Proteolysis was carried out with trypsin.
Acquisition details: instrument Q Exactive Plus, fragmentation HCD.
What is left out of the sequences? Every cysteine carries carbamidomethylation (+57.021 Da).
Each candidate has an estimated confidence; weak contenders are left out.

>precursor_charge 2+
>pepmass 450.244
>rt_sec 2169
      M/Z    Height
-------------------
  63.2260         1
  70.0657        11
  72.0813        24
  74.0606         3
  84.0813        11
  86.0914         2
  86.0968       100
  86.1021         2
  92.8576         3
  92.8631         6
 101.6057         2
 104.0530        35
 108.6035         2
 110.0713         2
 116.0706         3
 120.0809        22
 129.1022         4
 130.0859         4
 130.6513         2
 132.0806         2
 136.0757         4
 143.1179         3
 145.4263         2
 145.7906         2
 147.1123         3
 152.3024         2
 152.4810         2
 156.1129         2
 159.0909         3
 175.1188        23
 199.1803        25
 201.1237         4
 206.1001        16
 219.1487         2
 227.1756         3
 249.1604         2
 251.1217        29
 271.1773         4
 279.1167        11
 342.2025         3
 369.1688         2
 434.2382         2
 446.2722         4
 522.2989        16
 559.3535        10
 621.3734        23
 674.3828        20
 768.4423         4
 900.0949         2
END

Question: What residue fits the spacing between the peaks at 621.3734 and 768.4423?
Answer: The spacing comes out at 147.0689. That corresponds to phenylalanine (F), residue mass 147.0684.

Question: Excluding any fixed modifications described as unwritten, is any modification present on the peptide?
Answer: No modifications to list.

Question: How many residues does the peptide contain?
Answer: Its length is 7 residues.

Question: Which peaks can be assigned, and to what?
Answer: y(1) at 175.1188, y(4) at 522.2989, y(5) at 621.3734, y(6) at 768.4423, b(2) at 279.1167, y(2)-NH3 at 271.1773, y(3)-NH3 at 434.2382, a(2) at 251.1217, immonium V at 72.0813, immonium L/I at 86.0968, immonium M at 104.0530, immonium F at 120.0809, immonium Y at 136.0757

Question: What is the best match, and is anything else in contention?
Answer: MFVAYLR
Confidence: highly likely, 90%

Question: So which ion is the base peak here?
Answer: The ion at m/z 86.0968 is immonium L/I, corresponding to the immonium ion of leucine or isoleucine.

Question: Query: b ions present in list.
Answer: b2.